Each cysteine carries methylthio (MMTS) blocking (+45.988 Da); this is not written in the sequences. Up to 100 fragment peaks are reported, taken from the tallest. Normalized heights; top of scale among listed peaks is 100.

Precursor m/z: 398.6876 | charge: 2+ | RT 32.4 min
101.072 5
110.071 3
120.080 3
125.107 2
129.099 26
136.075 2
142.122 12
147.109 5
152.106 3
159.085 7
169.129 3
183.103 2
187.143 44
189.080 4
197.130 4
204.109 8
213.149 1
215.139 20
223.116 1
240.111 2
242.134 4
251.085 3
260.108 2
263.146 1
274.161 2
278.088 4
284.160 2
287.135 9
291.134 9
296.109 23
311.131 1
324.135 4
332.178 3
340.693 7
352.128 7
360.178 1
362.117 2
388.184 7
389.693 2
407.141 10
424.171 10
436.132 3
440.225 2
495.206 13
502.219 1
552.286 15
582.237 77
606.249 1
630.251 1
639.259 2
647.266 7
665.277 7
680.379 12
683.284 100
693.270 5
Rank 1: ITSAQCK [99%]
Intensity explained: 65% | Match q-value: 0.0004 | From protein: Metalloendopeptidase (HPBE_LOCUS16642, A0A183G4Z8) | Taxon: Heligmosomoides polygyrus | Precursor neutral mass: 795.361 Da | Stretches of unproven order: C6-K7
Fragment ions: 101.072 = Imm-Q, 187.143 = a2, 197.130 = b2-H2O, 215.139 = b2, 284.160 = b3-H2O, 287.135 = internal SAQ, 296.109 = y2, 388.184 = internal TSAQ, 407.141 = y3-NH3, 424.171 = y3, 436.132 = internal SAQC, 495.206 = y4, 582.237 = y5, 665.277 = y6-H2O, 683.284 = y6

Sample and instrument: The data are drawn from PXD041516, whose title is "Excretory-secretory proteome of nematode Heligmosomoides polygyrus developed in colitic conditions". organism=Heligmosomoides polygyrus bakeri. Experimental condition: material: excretory-secretory products; time: L4 stage (6 days post infection). Protease: trypsin. Tandem mass spectra were obtained on LTQ Orbitrap Elite.